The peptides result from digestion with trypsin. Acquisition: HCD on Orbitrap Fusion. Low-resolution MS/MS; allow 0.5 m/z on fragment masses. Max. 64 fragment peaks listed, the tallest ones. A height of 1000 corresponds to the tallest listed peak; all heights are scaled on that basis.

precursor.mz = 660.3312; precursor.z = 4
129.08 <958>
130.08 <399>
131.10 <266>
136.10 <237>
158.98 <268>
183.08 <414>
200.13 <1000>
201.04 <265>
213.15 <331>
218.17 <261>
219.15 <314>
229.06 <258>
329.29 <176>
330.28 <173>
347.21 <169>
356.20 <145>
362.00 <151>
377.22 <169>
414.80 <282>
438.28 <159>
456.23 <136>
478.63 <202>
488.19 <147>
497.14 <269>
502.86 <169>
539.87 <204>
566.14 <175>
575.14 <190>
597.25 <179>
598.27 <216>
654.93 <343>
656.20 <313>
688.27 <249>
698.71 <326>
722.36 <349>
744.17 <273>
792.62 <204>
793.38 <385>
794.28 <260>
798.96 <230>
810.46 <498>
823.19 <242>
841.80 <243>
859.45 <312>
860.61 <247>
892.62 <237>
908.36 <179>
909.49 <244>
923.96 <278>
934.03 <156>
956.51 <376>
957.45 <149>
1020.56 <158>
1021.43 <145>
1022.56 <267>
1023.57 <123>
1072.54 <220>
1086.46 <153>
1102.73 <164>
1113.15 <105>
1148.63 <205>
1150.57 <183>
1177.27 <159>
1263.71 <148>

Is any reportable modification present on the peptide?
No, none to report.

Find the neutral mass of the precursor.
2637.296 Da, from (m/z − 1.00728) × 4.

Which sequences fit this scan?
* NLQGAKEDYEKVLELDANNFEAK	0.99

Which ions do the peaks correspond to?
218.17 = y2+, 347.21 = y3+, 722.36 = y6+, 793.38 = y7+, 908.36 = y8+, 1150.57 = y10+, 1263.71 = y11+, 810.46 = y14++, 356.20 = b3+, 1148.63 = b10+, 688.27 = b12++, 497.14 = b13+++, 923.96 = b16++, 129.08 = y1-H2O+, 329.29 = y3-H2O+, 456.23 = a5+, 200.13 = a2+ or y2-H2O+, 656.20 = parent-H2O++++, 136.10 = immonium Y

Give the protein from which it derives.
RNA polymerase II-associated protein 3 (rpap3, Q6NU95), residues 215 to 237.

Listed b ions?
b3, b10, b12, b13 and b16.

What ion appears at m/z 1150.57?
The peak at m/z 1150.57 is the ion y10+, which here means the last 10 residues (ELDANNFEAK), charge 1+.